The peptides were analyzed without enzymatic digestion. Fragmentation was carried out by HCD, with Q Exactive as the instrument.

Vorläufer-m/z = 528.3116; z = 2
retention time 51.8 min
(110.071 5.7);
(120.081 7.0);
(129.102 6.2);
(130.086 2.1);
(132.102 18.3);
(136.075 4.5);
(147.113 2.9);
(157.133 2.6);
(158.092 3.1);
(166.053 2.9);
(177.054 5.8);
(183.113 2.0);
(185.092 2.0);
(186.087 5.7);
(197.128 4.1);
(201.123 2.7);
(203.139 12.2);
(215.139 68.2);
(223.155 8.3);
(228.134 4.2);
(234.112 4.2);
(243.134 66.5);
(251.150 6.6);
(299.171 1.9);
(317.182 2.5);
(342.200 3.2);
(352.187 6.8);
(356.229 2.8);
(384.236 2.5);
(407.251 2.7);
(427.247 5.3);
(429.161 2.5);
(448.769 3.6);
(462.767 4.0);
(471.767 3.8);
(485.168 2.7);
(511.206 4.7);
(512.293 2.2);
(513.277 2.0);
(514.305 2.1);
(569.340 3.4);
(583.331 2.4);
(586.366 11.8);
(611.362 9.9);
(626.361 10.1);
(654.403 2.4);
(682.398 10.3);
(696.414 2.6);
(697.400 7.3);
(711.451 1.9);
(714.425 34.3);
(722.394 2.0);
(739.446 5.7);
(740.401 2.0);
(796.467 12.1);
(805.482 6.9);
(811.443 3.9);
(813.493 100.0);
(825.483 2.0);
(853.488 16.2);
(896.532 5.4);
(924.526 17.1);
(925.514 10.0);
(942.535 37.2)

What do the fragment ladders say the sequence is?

The precursor's neutral mass is 1054.609 Da, given m/z 528.3116 and charge 2+.

Take water plus a proton (19.018) as the start and read the y series from the C-terminus:
y1 132.102: +113.084 = L/I
y2 203.139: +71.037 = A
y3 317.182: +114.043 = N
y5 586.366: +269.184 = a gap that could be L/I + R
y6 714.425: +128.059 = Q
y7 813.493: +99.068 = V
y8 942.535: +129.042 = E
The gap from the last y ion to the whole peptide (MH+) is 113.08, which corresponds to L/I

From a start of one proton (1.007), the b ions read from the N-terminal end:
b2 243.134: +242.127 = a gap that could be E + L/I, or K + N
b3 342.200: +99.066 = V
b5 626.361: +284.161 = a gap that could be Q + R
b6 739.446: +113.085 = L/I
b7 853.488: +114.042 = N
b8 924.526: +71.038 = A
What remains between the final b ion and the whole peptide (MH+, less water)? 113.08 = L/I

Given the precursor mass, the b ion at 626.361 and the y ion at 586.366 break bonds that are 156.10 apart: R

The matched peptide reads LEVQRLNAL and has a calculated mass of 1054.613 Da. The steps do not tell L from I, so the letters chosen there are not shown by the ladders.

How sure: 99%
Fragment assignments: {"132.102": "y1", "203.139": "y2", "317.182": "y3", "586.366": "y5", "714.425": "y6", "813.493": "y7", "407.251": "y7²⁺", "942.535": "y8", "471.767": "y8²⁺", "243.134": "b2", "342.200": "b3", "626.361": "b5", "739.446": "b6", "853.488": "b7", "427.247": "b7²⁺", "924.526": "b8", "462.767": "b8²⁺", "299.171": "y3-H2O", "569.340": "y5-NH3", "697.400": "y6-NH3", "796.467": "y7-NH3", "925.514": "y8-NH3", "215.139": "a2", "711.451": "a6", "896.532": "a8", "158.092": "int NA-CO", "186.087": "int NA", "228.134": "int VQ", "384.236": "int VQR", "512.293": "int QRLN", "513.277": "int EVQR"}